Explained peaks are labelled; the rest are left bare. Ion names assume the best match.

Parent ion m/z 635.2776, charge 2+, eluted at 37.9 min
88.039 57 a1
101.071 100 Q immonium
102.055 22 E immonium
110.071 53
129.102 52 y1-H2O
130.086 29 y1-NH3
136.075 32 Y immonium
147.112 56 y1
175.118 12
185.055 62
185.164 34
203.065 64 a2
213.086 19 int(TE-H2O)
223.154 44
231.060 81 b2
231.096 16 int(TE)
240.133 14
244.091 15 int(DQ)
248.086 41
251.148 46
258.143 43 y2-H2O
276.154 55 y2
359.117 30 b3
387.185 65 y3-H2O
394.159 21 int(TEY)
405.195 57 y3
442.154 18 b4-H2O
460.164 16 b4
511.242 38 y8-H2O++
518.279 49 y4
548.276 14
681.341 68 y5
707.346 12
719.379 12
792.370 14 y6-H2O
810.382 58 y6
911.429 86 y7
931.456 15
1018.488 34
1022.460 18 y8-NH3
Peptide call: DDQTEYIEEK
Chance of being right: 0.99
Monoisotopic mass: 1268.5408 Da

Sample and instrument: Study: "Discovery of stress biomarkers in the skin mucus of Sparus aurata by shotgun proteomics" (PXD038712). Species of origin: Sparus aurata. Sample details: material: skin mucus; treatment: hypoxia. The peptides result from digestion with trypsin. Acquisition was done on Q Exactive.